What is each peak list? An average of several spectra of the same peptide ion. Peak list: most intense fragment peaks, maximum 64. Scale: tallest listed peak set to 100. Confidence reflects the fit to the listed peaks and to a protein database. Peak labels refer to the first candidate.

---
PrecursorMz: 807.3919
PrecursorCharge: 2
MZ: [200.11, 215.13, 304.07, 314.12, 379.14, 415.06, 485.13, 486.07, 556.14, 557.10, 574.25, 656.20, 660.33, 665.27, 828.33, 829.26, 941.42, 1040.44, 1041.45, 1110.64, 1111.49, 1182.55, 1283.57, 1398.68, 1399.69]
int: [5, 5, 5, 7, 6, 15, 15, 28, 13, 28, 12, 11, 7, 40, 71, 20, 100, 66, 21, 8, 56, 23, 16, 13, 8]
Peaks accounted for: 665.27 is y7; 828.33 is y8 +Y; 941.42 is y9 +L; 1040.44 is y10 +V; 1111.49 is y11 +A; 1182.55 is y12 +A; 1283.57 is y13 +T; 1398.68 is y14 +D; 574.25 is b6; 215.13 is y2-NH3; 314.12 is b3-NH3; 415.06 is b4-NH3; 485.13 is b5-H2O; 486.07 is b5-NH3; 556.14 is b6-H2O; 557.10 is b6-NH3; 656.20 is b7-NH3; 829.26 is y8 13C; 1041.45 is y10 13C; 1399.69 is y14 13C
Proposed sequence: QSDTAAVLYSSGTTGR
Confidence: 99%
Next best: none in contention
Theoretical neutral mass: 1612.7693 Da
Explained intensity: 95%
Backbone bonds with an ion: 8 of 15
Order taken from the database: Q1-S2, S10-R16

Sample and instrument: The biological source of the sample is Zea mays. Frag. method: HCD. Fragments were measured at unit resolution, so match them within 0.5 m/z.